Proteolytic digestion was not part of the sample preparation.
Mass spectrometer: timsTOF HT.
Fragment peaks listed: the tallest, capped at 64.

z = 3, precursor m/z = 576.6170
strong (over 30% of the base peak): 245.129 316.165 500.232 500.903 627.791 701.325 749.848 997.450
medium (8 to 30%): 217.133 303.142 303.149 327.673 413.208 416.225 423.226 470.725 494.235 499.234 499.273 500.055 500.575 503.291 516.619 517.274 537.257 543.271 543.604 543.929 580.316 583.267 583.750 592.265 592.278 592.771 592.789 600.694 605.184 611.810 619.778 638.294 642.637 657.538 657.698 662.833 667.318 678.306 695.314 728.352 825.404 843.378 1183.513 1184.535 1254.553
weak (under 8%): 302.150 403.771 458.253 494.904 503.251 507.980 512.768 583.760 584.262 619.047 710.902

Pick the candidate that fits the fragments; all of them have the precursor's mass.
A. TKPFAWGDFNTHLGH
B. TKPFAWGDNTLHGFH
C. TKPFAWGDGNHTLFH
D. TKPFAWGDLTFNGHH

(C)
b and y ions matched: 11 for A, 12 for B, 15 for C and 11 for D.

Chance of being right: 0.99
Fragment matches: 749.85 is y13²⁺; 627.79 is y11²⁺; 316.17 is internal PFA; 997.45 is y9; 245.13 is internal PF; 500.23 is y13³⁺; 701.33 is y12²⁺; 592.77 is y10²⁺ 13C; 592.27 is y10²⁺; 416.23 is y3; 303.14 is y2; 499.23 is y9²⁺; 217.13 is internal PF-CO; 413.21 is y7²⁺; 583.75 is y10-NH3²⁺; 517.27 is y4; 1254.55 is y11; 1183.51 is y10; 499.27 is y4-H2O; 470.73 is y8²⁺; 825.40 is y7; 327.67 is y5²⁺; 583.27 is y10-H2O²⁺